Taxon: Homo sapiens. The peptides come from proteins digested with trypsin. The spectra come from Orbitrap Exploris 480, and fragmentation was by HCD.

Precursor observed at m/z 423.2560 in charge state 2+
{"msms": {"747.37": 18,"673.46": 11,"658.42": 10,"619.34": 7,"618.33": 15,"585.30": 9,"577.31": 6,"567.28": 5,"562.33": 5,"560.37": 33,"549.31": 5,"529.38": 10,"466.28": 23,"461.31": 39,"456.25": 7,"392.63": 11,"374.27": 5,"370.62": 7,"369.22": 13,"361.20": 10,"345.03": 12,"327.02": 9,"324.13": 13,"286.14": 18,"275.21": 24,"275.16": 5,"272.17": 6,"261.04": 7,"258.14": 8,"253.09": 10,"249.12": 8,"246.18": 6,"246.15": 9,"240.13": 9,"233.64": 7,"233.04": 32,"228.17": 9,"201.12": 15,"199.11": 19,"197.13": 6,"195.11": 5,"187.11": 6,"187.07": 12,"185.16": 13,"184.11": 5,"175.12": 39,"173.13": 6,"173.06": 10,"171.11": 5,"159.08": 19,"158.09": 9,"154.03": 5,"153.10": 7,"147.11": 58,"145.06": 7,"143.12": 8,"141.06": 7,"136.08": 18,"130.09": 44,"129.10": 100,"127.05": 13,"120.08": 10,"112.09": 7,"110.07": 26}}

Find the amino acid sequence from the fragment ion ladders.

The uncharged mass of the precursor at m/z 423.2560 (2+) is 844.497 Da.

The y series is read from the C-terminus and starts from water plus a proton (19.018):
y1 147.11: +128.09 = K
y2 275.21: +128.10 = K
y3 374.27: +99.06 = V
y4 461.31: +87.04 = S
y5 560.37: +99.06 = V
y6 673.46: +113.09 = L/I
Whole peptide (MH+) minus the last y ion: 172.04 = a mass that would fit D + G

The b series goes from the N-terminus, and its starting value is a proton (1.007):
b2 173.06: +172.05 = a mass that would fit D + G
b3 286.14: +113.08 = L/I

Partial sequence: <172.05>LVSVKK. L stands for leucine or isoleucine, which have the same mass.

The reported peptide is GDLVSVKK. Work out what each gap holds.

172.05: GD, 172.048 by calculation
Total: 844.502 Da calculated, 844.497 Da from the precursor.

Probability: 0.99
Fragment annotation:
- y1-H2O, 129.10
- y1-NH3, 130.09
- a2, 145.06
- y1, 147.11
- b2, 173.06
- a3, 258.14
- y2, 275.21
- b3, 286.14
- y3, 374.27
- y4, 461.31
- y5, 560.37
- y6, 673.46